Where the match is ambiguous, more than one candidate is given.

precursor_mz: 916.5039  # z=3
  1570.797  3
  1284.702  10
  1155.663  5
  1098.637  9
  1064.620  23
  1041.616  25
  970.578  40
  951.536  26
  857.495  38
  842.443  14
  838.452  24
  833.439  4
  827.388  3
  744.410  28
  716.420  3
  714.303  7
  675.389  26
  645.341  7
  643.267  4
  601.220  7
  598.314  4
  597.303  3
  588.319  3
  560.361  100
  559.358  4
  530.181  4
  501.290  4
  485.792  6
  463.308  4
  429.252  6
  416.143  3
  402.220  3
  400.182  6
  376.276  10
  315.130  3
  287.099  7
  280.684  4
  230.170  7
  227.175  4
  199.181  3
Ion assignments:
m/z 376.276: y1 +K[TMT6plex]
m/z 463.308: y2 +S
m/z 560.361: y3 +P
m/z 280.684: y3 2+
m/z 675.389: y4 +D
m/z 838.452: y5 +Y
m/z 951.536: y6 +L
m/z 1064.620: y7 +I
m/z 402.220: b2 +[TMT6plex]-GD
m/z 501.290: b3 +V
m/z 588.319: b4 +S
m/z 645.341: b5 +G
m/z 744.410: b6 +V
m/z 857.495: b7 +L
m/z 970.578: b8 +I
m/z 1041.616: b9 +A
m/z 1098.637: b10 +G
m/z 1155.663: b11 +G
m/z 1284.702: b12 +E
m/z 1570.797: b15 +N[Deamidated]GN
m/z 716.420: a6
m/z 199.181: LI-CO internal
m/z 227.175: LI internal
m/z 287.099: N[Deamidated]GN internal
m/z 315.130: AGGE internal
m/z 400.182: N[Deamidated]GNI internal
m/z 416.143: EN[Deamidated]GN internal
m/z 230.170: tag ion
Best candidate: [TMT6plex]-GDVSGVLIAGGEN[Deamidated]GNIILYDPSK[TMT6plex]
Conf.: more likely than not
Other contenders: [TMT6plex]-GDVSGVLIAGGENGN[Deamidated]IILYDPSK[TMT6plex] (less likely)
Measured neutral mass: 2746.490 Da

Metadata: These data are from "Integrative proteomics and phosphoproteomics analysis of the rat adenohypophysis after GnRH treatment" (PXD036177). The material is from Rattus norvegicus. Sample details: material: adenohypophysis; multiplexed conditions: negative control and GnRH (gonadorelin) treated. enzyme=trypsin. MS/MS on Q Exactive HF, fragmentation by HCD.